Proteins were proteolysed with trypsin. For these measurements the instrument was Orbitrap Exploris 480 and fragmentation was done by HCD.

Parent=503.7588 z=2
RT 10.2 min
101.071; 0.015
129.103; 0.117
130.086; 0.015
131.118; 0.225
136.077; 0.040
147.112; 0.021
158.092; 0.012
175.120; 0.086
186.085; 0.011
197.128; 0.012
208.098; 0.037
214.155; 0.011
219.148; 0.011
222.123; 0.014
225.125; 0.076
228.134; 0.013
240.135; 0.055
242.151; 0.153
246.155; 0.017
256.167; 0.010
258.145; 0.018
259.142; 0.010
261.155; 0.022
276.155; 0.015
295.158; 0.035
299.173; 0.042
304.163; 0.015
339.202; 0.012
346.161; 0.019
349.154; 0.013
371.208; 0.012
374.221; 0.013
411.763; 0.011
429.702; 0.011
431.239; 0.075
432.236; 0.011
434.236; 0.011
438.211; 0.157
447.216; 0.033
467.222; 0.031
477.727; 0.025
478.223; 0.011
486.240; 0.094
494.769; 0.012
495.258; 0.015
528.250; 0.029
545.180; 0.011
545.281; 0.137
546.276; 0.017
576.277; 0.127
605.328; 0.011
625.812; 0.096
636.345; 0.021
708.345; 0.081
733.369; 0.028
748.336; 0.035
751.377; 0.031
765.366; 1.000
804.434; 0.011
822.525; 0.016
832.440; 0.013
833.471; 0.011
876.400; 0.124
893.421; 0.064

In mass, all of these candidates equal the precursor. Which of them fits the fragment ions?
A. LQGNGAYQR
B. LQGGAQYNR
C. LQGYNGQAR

Option: C; peptide: LQGYNGQAR. How many b and y ions match? 7 for A, 7 for B and 12 for C.

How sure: very high
Assignments:
| m/z | ion |
|---|---|
| 101.071 | imm. Q |
| 136.077 | imm. Y |
| 158.092 | y1-NH3 |
| 175.120 | y1 |
| 214.155 | a2 |
| 225.125 | b2-NH3 |
| 242.151 | b2 |
| 246.155 | y2 |
| 299.173 | b3 |
| 346.161 | y6-NH3^2 |
| 349.154 | QGY internal |
| 374.221 | y3 |
| 431.239 | y4 |
| 447.216 | y8^2 |
| 528.250 | y5-NH3 |
| 545.281 | y5 |
| 576.277 | b5 |
| 708.345 | y6 |
| 748.336 | y7-NH3 |
| 765.366 | y7 |
| 876.400 | y8-NH3 |
| 893.421 | y8 |